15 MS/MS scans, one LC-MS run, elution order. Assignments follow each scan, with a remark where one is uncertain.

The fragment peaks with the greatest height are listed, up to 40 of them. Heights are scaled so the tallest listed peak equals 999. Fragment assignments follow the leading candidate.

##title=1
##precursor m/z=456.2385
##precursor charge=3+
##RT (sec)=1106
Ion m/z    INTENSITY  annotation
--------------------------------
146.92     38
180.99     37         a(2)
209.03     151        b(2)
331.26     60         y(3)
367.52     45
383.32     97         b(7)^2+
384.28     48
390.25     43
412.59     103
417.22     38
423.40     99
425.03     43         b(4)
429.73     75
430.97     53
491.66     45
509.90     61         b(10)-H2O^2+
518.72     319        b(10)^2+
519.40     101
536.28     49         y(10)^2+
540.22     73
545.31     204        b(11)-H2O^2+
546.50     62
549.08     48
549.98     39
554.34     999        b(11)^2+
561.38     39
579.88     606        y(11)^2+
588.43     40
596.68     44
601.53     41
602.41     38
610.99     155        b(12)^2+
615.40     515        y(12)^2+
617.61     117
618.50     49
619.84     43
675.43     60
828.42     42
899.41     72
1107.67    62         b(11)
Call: HASERPSAAEAIK
Confidence in the match: firm, 99%

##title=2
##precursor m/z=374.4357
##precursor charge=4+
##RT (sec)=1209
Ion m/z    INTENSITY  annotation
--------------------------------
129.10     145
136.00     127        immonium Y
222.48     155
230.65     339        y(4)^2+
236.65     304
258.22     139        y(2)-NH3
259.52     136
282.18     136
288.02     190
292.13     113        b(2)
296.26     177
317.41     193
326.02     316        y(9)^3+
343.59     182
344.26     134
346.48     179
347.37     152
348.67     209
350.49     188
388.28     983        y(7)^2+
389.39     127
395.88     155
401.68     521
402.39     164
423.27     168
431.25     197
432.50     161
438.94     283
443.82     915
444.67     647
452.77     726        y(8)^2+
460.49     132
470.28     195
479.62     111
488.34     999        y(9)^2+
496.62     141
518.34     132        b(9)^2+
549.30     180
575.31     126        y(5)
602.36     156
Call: YKPMAEAEDANKK
Confidence in the match: firm, 99%

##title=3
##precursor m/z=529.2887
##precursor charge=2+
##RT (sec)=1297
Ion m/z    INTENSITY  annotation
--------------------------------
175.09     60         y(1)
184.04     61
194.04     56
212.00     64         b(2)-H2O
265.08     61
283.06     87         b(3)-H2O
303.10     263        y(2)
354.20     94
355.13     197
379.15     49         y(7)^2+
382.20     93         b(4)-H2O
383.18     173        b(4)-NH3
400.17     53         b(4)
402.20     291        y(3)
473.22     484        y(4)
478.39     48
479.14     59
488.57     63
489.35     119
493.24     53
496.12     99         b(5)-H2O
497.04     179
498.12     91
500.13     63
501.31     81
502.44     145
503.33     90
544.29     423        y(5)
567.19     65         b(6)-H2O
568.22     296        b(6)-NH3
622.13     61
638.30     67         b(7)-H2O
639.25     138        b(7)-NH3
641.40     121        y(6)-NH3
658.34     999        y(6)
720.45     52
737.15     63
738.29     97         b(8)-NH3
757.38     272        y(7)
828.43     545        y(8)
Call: QTAVNAAVQR
Confidence in the match: firm, 99%

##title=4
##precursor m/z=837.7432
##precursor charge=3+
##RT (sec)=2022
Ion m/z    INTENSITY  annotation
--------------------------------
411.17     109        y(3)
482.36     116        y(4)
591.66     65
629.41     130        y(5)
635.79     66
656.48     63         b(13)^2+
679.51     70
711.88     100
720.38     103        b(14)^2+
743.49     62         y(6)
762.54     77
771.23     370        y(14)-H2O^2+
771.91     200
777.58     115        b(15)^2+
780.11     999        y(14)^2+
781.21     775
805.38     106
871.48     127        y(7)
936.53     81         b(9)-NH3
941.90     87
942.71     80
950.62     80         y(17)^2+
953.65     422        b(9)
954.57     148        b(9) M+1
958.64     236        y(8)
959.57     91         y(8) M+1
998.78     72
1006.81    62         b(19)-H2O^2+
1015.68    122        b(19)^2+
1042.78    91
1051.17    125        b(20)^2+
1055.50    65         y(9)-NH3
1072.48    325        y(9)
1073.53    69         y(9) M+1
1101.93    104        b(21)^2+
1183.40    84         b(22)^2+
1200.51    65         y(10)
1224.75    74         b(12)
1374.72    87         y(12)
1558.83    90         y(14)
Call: VAKNAQNINPSSSQNSQNFATYK
Confidence in the match: firm, 99%

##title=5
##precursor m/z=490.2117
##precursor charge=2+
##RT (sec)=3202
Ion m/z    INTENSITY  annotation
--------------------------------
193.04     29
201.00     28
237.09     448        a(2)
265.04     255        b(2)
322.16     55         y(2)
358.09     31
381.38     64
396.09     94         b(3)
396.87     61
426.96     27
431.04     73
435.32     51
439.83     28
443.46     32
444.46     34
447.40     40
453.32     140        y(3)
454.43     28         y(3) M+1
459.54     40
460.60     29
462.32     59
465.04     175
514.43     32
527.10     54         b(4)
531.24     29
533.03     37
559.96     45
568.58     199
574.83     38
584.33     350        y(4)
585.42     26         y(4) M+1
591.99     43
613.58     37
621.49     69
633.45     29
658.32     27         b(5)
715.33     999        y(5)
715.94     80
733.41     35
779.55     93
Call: TYMMMFR
Confidence in the match: firm, 99%

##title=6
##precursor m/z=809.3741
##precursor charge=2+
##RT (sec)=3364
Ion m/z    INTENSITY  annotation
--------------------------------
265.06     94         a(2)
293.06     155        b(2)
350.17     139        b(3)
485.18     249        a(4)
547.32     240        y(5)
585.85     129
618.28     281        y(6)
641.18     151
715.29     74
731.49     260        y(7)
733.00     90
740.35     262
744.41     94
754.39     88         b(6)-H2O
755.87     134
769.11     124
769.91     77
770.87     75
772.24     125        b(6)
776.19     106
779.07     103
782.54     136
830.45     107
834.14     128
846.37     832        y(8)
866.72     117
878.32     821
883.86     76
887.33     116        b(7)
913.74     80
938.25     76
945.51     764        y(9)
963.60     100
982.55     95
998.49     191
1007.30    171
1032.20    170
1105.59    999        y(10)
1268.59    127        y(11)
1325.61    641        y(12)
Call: YEGYC[Carbamidomethyl]VDLASEIAK
Confidence in the match: firm, 99%

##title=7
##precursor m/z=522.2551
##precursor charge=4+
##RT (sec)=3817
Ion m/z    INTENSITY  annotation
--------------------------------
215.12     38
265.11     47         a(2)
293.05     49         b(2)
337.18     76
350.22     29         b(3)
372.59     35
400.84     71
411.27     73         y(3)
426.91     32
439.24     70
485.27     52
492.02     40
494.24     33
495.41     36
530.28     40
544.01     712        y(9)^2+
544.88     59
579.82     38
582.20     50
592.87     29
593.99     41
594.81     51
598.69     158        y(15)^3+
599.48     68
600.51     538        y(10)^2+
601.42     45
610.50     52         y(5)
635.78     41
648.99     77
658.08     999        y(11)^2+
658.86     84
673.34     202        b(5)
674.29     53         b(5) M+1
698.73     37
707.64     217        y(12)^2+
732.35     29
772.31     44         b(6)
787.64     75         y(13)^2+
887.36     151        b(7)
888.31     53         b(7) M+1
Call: YEGYC[Carbamidomethyl]VDLAYEIAKHVR
Confidence in the match: firm, 99%

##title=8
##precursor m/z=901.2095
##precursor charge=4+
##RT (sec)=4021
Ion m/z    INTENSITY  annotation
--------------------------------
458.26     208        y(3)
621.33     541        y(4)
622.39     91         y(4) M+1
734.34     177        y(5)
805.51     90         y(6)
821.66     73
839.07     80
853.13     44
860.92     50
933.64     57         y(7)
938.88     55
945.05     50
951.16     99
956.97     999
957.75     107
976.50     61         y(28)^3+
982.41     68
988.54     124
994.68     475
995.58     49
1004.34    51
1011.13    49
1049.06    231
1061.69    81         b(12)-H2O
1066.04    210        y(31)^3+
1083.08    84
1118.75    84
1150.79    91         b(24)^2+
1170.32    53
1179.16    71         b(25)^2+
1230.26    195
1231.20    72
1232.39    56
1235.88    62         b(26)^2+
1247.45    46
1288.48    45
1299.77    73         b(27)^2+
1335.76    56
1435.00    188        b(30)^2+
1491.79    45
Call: SAFTPATATGSSPSPVLGQGEKVEGLQAQALYPWR
Confidence in the match: good, 90%

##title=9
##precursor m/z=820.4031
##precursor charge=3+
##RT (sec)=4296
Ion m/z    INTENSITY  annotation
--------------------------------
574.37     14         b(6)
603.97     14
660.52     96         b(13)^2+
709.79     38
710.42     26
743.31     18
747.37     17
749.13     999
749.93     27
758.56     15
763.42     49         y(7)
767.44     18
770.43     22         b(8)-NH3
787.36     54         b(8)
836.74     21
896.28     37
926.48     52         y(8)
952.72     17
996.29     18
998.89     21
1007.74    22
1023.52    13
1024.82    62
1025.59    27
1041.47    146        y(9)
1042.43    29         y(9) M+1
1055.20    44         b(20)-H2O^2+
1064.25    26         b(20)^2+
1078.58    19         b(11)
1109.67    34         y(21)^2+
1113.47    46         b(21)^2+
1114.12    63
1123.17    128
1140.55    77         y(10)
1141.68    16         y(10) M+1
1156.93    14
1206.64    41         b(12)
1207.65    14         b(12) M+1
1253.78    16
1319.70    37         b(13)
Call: IQFGGANVSGFQIVDYDDSLVSK
Confidence in the match: good, 90%

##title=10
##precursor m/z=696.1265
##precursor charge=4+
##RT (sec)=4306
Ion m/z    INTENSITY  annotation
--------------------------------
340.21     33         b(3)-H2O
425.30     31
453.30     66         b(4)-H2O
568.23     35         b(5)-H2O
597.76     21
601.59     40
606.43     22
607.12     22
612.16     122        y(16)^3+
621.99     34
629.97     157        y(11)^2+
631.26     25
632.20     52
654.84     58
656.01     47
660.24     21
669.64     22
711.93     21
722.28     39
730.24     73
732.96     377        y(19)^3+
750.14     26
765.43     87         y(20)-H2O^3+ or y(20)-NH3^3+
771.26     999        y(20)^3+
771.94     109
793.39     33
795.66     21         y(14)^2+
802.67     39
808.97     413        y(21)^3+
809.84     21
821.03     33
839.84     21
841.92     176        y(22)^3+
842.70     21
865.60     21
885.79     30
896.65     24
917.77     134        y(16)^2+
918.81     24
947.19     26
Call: EEVIDFSKPFMSLGISIM[Oxidation]IKKPQK
Confidence in the match: fair, 75%
Runners-up: EEVIDFSKPFM[Oxidation]SLGISIMIKKPQK, speculative, 15%
The fragments leave the site open.

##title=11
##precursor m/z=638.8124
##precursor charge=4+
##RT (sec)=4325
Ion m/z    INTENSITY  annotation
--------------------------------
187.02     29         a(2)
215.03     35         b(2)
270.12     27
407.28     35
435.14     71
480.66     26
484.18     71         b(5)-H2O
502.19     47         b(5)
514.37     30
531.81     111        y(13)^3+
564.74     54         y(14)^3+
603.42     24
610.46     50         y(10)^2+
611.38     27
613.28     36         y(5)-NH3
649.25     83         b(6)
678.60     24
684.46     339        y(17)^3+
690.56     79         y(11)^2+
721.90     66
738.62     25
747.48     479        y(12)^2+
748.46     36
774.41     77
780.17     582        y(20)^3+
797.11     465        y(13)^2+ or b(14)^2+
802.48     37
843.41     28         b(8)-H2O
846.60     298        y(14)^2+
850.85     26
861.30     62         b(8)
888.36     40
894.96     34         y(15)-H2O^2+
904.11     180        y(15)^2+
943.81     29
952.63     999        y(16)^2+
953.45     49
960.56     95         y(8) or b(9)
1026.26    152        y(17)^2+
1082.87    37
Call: DVSSLFPDVVNC[Carbamidomethyl]MQTDNLELKK
Confidence in the match: firm, 99%

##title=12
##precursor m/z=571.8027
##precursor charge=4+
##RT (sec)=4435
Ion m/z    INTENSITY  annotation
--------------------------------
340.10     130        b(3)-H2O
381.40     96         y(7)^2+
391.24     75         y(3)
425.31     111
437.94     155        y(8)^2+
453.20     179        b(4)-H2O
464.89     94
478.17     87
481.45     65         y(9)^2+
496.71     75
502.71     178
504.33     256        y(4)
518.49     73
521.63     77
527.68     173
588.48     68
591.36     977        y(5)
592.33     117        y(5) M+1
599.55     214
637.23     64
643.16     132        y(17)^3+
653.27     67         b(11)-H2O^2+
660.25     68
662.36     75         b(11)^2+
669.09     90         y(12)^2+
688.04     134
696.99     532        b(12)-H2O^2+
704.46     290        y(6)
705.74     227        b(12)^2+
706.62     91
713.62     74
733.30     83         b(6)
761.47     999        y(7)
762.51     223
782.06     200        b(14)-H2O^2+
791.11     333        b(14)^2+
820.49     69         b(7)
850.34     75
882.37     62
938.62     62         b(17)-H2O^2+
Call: EEVIDFSKPFMSLGISIMIK
Confidence in the match: firm, 99%

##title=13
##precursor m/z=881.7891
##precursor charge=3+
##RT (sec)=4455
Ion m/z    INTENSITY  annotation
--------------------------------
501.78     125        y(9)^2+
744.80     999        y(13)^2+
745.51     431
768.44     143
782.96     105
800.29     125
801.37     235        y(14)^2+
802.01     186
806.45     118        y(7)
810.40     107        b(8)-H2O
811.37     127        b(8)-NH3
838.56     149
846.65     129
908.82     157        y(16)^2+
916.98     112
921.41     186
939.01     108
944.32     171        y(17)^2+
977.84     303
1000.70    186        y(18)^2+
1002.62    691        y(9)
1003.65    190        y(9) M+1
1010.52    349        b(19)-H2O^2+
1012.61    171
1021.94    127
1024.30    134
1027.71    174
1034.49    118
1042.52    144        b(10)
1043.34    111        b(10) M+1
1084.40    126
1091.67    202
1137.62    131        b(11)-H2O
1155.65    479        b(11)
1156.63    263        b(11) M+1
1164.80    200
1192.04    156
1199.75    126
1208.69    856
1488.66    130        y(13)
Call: TDSINILADVLPEEMPVTVLQSMK
Confidence in the match: good, 90%

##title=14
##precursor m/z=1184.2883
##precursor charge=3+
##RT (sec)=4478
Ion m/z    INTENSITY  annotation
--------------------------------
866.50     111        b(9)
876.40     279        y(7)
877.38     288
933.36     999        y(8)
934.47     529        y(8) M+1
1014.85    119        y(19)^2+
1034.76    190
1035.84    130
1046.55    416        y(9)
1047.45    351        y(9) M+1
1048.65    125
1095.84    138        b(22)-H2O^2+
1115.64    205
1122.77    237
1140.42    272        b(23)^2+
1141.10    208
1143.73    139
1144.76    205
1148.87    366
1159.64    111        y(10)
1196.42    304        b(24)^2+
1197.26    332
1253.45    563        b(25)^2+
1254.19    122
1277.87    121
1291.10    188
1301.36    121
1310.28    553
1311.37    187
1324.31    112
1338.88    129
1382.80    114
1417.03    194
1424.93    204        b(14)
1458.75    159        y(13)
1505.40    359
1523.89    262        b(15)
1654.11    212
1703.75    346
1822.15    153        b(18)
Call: LAETGAPLLEQGMIVGQLSLADALIIGNC[Carbamidomethyl]NNQVK
Confidence in the match: good, 90%

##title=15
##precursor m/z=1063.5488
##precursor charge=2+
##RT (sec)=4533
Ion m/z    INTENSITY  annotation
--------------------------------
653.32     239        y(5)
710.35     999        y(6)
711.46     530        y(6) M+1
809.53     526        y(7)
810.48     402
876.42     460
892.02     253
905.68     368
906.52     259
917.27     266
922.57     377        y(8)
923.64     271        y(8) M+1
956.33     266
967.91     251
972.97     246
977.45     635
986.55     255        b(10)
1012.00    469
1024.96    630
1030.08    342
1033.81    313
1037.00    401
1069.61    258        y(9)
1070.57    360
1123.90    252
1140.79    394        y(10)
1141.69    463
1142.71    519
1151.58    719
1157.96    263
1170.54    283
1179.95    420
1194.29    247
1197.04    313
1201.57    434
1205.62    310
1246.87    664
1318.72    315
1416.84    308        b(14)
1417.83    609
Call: ADIC[Carbamidomethyl]AVDGALAFLVGTLTYR
Confidence in the match: good, 90%

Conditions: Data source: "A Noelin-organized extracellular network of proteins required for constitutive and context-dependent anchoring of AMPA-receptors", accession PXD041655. The study's record names Mus musculus and Rattus norvegicus. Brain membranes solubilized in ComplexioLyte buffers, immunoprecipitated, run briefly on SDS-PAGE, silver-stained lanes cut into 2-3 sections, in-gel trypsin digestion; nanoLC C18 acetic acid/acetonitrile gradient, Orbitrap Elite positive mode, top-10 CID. Experimental condition: method: Orbitrap Elite, nanoLC-MS/MS, CID top-10, positive; genotype: wild type; treatment: affinity purification with anti-GluA1-4 antibody mix. Protein cleavage by trypsin. The data were collected using CID fragmentation. Fragment m/z values are accurate only to about 0.5.